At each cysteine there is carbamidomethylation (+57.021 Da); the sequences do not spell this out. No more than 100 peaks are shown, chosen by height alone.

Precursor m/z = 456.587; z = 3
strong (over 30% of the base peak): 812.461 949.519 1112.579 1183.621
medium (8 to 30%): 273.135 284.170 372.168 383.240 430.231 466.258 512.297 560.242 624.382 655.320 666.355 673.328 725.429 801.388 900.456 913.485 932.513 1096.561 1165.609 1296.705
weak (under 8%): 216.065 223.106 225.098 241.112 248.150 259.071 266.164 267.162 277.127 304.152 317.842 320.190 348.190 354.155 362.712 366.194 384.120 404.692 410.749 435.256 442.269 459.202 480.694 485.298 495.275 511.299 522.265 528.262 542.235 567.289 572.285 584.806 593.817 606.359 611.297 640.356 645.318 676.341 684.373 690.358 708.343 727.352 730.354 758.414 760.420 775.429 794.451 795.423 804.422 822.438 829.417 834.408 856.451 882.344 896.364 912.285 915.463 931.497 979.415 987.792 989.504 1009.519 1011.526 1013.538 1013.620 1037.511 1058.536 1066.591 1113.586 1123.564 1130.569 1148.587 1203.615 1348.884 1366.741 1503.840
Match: ALAYHSTLQVHK
Certainty: very strong
Other possibilities: nothing close
Modifications: none
Elemental formula: C62H98N18O17
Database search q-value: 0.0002
From protein: RIKEN cDNA B230307C23 gene (B230307C23Rik, A0AA74KUP2)
Explained peaks:
- y7, 812.461
- y8, 949.519
- y10, 1183.621
- y9, 1112.579
- y11, 1296.705
- internal AYH, 372.168
- y6, 725.429
- y10-H2O, 1165.609
- y2, 284.170
- y3, 383.240
- y5, 624.382
- internal STLQ, 430.231
- y8-H2O(2+), 466.258
- y4, 511.299
- y7-H2O, 794.451
- precursor(2+), 684.373
- internal LAY, 348.190
- b11-H2O, 1203.615
- internal HS, 225.098
- y9 isotope, 1113.586

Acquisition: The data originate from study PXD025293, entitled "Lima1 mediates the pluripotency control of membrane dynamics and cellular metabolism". The sample was taken from Mus musculus. The sample: treatment: proximity-dependent biotinylation of Lima1 interactors; extract: anti-biotin antibody enrichment of biotinylated peptides. The sample was digested using trypsin. Run on timsTOF Pro. Where isotope peaks gave a fragment's charge, it was converted to its singly charged m/z.